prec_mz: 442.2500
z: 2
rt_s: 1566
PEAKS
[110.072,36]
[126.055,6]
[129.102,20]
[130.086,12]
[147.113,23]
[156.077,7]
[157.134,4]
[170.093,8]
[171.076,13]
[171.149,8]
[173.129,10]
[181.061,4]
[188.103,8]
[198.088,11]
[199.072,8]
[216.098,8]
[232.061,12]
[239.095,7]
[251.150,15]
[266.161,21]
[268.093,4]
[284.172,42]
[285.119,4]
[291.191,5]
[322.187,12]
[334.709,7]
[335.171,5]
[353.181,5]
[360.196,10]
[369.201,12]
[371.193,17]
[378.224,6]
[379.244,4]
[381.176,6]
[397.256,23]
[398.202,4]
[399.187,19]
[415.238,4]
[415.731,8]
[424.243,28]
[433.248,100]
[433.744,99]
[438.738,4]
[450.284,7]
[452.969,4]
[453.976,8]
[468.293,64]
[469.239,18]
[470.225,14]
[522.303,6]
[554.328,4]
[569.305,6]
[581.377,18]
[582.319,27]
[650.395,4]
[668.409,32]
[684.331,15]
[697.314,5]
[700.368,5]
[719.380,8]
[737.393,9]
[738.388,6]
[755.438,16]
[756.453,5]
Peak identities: 110.07 -> imm H, 129.10 -> y(1)-H2O, 130.09 -> y(1)-NH3, 147.11 -> y(1), 188.10 -> a(2), 198.09 -> b(2)-H2O, 199.07 -> b(2)-NH3, 216.10 -> b(2), 251.15 -> int(LH), 266.16 -> y(2)-H2O, 284.17 -> y(2), 285.12 -> b(3)-H2O, 291.19 -> y(5) 2+, 322.19 -> int(ALH), 334.71 -> y(6) 2+, 360.20 -> b(7)-H2O 2+, 369.20 -> b(7) 2+, 378.22 -> y(7) 2+, 379.24 -> y(3)-H2O, 397.26 -> y(3), 398.20 -> b(4)-H2O, 399.19 -> b(4)-NH3, 433.25 -> p-H2O 2+, 433.74 -> p-NH3 2+, 450.28 -> y(4)-H2O, 468.29 -> y(4), 469.24 -> b(5)-H2O, 470.23 -> b(5)-NH3, 581.38 -> y(5), 582.32 -> b(6)-H2O, 650.40 -> y(6)-H2O, 668.41 -> y(6), 719.38 -> b(7)-H2O, 737.39 -> b(7), 755.44 -> y(7)
Proposed sequence: QSSLALHK
Match confidence: 90%
Mods: none
Calculated monoisotopic mass: 882.4923 Da
Measured neutral mass: 882.485 Da

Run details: The sample material stems from Homo sapiens. The fragments were produced by HCD.